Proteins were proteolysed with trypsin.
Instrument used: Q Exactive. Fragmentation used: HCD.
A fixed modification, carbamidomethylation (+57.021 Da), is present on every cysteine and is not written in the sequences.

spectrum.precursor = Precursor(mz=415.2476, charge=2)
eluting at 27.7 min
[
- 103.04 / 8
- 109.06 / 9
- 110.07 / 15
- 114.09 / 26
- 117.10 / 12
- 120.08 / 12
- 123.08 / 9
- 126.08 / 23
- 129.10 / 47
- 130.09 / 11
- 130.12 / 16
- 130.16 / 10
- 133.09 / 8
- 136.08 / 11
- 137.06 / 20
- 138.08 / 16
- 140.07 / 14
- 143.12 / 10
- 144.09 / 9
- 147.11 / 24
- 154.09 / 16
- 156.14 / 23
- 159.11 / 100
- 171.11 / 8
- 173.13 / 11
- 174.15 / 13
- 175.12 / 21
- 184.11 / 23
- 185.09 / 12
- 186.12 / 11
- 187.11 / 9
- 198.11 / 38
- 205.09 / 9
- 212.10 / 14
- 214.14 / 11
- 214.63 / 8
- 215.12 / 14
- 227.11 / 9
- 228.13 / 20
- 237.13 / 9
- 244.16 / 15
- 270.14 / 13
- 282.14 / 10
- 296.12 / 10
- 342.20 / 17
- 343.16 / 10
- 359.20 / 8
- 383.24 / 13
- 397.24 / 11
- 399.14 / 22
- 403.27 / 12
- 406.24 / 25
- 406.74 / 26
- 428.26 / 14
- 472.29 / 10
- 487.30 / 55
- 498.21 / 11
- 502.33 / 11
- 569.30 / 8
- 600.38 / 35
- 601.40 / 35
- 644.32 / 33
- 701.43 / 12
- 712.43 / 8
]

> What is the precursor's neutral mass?
The expression (m/z − 1.00728) × 2 evaluates to 828.481 Da.

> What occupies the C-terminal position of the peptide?
K = lysine.

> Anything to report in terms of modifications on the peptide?
The answer is no.

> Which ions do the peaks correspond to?
487.30 y4; 129.10 y1-H2O; 600.38 y5; 406.74 parent-NH3++; 406.24 parent-H2O++; 147.11 y1; 342.20 b6++; 244.16 y2; 212.10 b2-H2O; 383.24 y3-NH3; 701.43 y6; 130.09 y1-NH3; 569.30 b5-NH3

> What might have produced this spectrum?
QTISRPK
Probability correct: 99%

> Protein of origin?
Immunoglobulin heavy constant mu (IGHM, P01871, Homo sapiens), residues 316 to 322 (other genes whose proteins hold it: 1).

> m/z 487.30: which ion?
The peak at m/z 487.30 is the ion y4, which here means the last 4 residues (SRPK), charge 1+.